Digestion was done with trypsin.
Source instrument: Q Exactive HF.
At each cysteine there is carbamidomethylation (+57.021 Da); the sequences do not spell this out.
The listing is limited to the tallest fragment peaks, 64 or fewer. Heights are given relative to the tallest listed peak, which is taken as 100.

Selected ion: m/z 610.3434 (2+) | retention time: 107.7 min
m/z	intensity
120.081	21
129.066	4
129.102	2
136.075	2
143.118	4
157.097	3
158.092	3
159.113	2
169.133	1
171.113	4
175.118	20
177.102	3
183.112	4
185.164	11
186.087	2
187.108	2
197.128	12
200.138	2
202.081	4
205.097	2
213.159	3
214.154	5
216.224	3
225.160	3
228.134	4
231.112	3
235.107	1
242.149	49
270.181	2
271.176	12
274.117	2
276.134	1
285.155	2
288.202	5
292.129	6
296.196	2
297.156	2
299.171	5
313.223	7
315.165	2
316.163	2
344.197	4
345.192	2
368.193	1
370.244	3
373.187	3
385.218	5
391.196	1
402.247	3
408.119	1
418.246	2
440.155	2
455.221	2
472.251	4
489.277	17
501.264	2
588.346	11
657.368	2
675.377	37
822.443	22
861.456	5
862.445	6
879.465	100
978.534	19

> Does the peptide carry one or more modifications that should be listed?
No, none to report.

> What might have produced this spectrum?
AGLVGFSVSNLR
Probability: 99%

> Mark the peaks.
120.081,immonium F
129.066,b2
129.102,VG-CO internal
143.118,GL-CO internal
157.097,VG internal
158.092,y1-NH3
159.113,SV-CO internal
171.113,GL internal
175.118,y1
177.102,GF-CO internal
185.164,LV-CO internal
187.108,SV internal
200.138,NL-CO internal
202.081,SN internal
205.097,GF internal
213.159,LV internal
214.154,a3
228.134,NL internal
235.107,FS internal
242.149,b3
270.181,GLV internal
271.176,y2-NH3
274.117,GFS-H2O internal
288.202,y2
292.129,GFS internal
297.156,SNL-H2O internal
315.165,SNL internal
385.218,y3-NH3
391.196,VGFS internal
402.247,y3
472.251,y4-NH3
489.277,y4
588.346,y5
657.368,y6-H2O
675.377,y6
822.443,y7
861.456,y8-H2O
862.445,y8-NH3
879.465,y8
978.534,y9

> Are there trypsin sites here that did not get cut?
No missed sites.

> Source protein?
Phosphoribosylformylglycinamidine synthase (purL, B4EZW3, Proteus mirabilis), residues 329 to 340.

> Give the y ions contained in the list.
y1, y2, y3, y4, y5, y6, y7, y8 and y9.

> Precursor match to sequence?
The mass error is +0.1 ppm, as the calculated m/z is 610.3433.